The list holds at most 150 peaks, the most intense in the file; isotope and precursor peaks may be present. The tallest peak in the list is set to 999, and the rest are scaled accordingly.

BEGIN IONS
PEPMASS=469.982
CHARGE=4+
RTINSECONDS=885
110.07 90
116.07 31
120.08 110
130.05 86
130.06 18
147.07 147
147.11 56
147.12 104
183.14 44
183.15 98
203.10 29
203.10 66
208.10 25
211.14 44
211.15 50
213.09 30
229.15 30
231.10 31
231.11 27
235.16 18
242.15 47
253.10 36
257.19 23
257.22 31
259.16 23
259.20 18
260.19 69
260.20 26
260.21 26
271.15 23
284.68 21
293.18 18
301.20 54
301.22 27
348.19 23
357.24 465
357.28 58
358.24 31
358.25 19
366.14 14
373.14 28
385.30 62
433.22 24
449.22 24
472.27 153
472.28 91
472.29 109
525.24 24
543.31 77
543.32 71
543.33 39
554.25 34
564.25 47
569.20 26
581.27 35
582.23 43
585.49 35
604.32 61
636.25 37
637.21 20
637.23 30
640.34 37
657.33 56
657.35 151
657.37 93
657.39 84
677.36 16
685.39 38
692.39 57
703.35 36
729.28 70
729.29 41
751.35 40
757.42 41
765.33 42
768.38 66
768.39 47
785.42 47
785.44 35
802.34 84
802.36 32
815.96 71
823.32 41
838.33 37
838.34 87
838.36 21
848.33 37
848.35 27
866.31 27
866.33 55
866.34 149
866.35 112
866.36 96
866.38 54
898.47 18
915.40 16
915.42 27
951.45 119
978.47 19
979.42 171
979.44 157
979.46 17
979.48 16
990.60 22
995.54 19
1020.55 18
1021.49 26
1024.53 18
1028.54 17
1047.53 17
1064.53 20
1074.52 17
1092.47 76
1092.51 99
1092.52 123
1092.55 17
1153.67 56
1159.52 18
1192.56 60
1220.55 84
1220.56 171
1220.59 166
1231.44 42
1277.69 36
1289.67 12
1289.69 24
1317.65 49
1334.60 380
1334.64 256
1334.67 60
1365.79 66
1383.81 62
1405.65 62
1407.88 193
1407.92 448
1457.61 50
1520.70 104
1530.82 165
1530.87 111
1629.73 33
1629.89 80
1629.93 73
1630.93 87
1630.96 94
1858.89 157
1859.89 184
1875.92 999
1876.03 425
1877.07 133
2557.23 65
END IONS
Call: TEDHVM[Oxidation]HLLQNADPLK 0.99
Modifications: oxidation on M6; Formula: C80H129N23O27S; Calculated monoisotopic mass: 1875.9149 Da; Share of listed intensity explained: 23%; Cleavages seen: 11 of 15; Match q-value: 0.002; Species: Homo sapiens; Neutral mass: 1875.899 Da; Order not fixed by the main ion series: T1-E2, D3-M6
Marked peaks: {"357.24": "y3", "1334.60": "b11", "1220.56": "b10", "979.42": "b8", "1092.52": "b9", "866.35": "b7", "147.12": "y1", "1520.70": "b13", "657.37": "y6", "472.28": "y4", "110.07": "immonium H", "802.34": "b7-CH4SO", "543.32": "y5", "260.19": "y2", "203.10": "a2", "1405.65": "b12", "785.42": "y7", "564.25": "b5-H2O", "768.39": "y7-NH3", "729.29": "b6", "848.33": "b7-H2O", "640.34": "y6-NH3", "1277.69": "y11-H2O", "231.10": "b2", "1064.53": "a9", "358.25": "y3 13C", "1074.52": "b9-H2O"}

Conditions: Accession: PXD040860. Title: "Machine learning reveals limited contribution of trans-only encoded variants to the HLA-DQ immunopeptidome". The specimen is from Homo sapiens. Sample details: run type: fraction series; strain: IHW09072; material: HLA-homozygous B lymphoblastoid cells; medium: RPMI with 15% fetal bovine serum and sodium pyruvate; extract: HLA-DQ-bound peptides (SPVL3 antibody affinity eluate); fraction: RP-HPLC fraction 22. No digest: the peptides were measured without adding a protease. Data were collected on TripleTOF 5600.